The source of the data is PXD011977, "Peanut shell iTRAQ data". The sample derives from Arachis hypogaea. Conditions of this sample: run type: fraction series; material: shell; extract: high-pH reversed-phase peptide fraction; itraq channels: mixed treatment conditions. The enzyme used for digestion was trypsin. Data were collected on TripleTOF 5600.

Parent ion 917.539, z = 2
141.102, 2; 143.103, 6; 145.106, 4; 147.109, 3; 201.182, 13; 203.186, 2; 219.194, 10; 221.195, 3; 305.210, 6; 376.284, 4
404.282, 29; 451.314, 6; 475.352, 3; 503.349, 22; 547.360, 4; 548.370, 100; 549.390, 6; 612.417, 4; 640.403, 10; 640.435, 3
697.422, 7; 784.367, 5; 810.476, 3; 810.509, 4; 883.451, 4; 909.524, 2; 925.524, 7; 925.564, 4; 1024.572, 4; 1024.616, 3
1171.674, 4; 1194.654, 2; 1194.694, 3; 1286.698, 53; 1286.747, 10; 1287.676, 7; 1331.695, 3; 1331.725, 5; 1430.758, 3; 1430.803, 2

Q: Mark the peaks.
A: 305.210 whole tag, 376.284 a1, 404.282 b1, 451.314 y1, 475.352 a2, 503.349 b2, 548.370 y2, 612.417 a3, 640.403 b3, 697.422 b4, 810.476 y4, 810.509 b5, 909.524 y5, 925.524 b6, 1024.572 y6, 1024.616 b7, 1171.674 b8, 1194.654 y8, 1286.698 b9, 1331.725 y9, 1430.803 y10

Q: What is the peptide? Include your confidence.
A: (itraq8)-VVHGIDVFDPK(itraq8), probability 99%

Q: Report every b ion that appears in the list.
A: b1, b2, b3, b4, b5, b6, b7, b8 and b9.